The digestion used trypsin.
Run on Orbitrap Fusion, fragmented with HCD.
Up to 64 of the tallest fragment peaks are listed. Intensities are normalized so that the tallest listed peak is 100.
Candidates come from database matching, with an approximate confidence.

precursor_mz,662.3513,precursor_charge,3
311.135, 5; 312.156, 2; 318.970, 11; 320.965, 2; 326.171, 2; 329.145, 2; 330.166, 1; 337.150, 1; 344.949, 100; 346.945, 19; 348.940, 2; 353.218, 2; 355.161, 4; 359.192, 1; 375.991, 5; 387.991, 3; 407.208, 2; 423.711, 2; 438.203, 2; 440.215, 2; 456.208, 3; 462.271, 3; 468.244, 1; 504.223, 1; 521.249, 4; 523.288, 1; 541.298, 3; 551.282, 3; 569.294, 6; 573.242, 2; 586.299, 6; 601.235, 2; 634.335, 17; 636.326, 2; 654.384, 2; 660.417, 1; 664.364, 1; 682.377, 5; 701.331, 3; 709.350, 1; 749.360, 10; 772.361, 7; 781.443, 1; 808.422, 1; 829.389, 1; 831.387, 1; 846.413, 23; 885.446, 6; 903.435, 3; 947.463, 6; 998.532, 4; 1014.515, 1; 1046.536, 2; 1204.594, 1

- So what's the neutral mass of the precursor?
  1984.032 Da; that is (m/z − 1.00728) times 3.

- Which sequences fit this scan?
  [-17.0265]-QKDTLIVSAVTPDLNMTR
P(correct): 99%

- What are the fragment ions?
  internal DTL-H2O (312.156) | internal PDL (326.171) | internal DTL (330.166) | b(3)-H2O (337.150) | b(3) (355.161) | internal SAVT (359.192) | y(3) (407.208) | y(7)^2+ (423.711) | b(4)-H2O (438.203) | internal PDLN (440.215) | b(4) (456.208) | y(4)-NH3 (504.223) | y(4) (521.249) | a(5) (541.298) | b(5)-H2O (551.282) | b(5) (569.294) | y(5) (634.335) | a(6) (654.384) | b(6)-H2O (664.364) | b(6) (682.377) | y(6) (749.360) | b(7) (781.443) | y(7)-NH3 (829.389) | y(7) (846.413) | y(8) (947.463) | y(9) (1046.536) | y(11) (1204.594)